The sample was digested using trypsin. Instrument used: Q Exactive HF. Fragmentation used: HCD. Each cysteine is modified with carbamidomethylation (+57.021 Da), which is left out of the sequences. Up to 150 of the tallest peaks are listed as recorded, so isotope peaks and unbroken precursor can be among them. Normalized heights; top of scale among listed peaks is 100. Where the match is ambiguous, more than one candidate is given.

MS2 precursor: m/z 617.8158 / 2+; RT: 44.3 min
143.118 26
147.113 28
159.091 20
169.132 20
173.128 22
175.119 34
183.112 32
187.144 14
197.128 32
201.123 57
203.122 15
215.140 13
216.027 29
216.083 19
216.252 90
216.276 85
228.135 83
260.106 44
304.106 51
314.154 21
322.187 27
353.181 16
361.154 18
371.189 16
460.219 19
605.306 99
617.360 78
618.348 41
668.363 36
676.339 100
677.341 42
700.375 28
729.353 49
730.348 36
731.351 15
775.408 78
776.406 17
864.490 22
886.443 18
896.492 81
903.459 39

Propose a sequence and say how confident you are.
#1 VTMQVAPGEFR	near certain

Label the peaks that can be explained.
- 173.128: a2
- 175.119: y1
- 183.112: b2-H2O
- 201.123: b2
- 314.154: b3-H2O
- 322.187: y2
- 361.154: int. TMQ
- 460.219: b4
- 605.306: y5
- 676.339: y6
- 677.341: y6 isotope
- 775.408: y7
- 776.406: y7 isotope
- 886.443: y8-NH3
- 903.459: y8

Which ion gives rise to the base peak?
The signal at m/z 676.339 corresponds to y6, namely the last 6 residues (APGEFR), charge 1+.

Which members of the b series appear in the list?
b2 and b4.

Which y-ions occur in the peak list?
y1, y2, y5, y6, y7 and y8.